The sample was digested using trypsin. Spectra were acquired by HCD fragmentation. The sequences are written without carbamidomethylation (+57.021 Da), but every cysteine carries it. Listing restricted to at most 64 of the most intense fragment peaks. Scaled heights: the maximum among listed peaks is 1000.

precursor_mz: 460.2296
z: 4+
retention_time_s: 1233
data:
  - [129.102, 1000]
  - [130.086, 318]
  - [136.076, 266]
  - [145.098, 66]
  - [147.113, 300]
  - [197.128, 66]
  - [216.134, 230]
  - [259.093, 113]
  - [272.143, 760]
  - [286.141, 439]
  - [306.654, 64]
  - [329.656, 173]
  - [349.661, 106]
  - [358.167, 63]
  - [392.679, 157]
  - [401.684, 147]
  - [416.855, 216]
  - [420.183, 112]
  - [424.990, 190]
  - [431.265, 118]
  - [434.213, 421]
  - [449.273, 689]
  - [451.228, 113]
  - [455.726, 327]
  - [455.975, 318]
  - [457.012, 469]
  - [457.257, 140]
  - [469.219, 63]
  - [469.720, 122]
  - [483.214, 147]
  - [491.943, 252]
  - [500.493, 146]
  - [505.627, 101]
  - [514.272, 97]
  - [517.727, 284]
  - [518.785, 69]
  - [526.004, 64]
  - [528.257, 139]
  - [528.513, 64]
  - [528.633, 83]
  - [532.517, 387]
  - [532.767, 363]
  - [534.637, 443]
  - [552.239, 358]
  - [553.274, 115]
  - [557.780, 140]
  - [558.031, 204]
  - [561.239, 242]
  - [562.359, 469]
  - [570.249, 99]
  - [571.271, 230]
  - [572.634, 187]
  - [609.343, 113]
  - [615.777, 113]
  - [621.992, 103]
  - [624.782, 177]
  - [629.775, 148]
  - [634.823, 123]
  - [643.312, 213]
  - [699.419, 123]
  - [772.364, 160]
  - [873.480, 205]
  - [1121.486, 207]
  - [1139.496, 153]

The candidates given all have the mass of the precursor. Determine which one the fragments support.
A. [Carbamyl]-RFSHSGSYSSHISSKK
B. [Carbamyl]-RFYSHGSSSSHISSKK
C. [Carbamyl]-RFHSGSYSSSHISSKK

A. Matched b and y ions by option: 15 for A, 8 for B and 11 for C.

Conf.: 0.99
Ions assigned:
129.102  y1-H2O
449.273  y4
562.359  y5
286.141  b4^2
434.213  b3
455.726  precursor-H2O^4
130.086  y1-NH3
455.975  precursor-NH3^4
147.113  y1
517.727  b9-H2O^2
136.076  Imm-Y
561.239  b10-H2O^2
571.271  b4
216.134  y4-H2O^2
1121.486  b10-H2O
873.480  y8
329.656  b5^2
392.679  b7-H2O^2
1139.496  b10
629.775  b11-H2O^2
483.214  b8^2
401.684  b7^2
699.419  y6
431.265  y4-H2O
553.274  b4-H2O
570.249  b10^2
518.785  y9^2
358.167  b6^2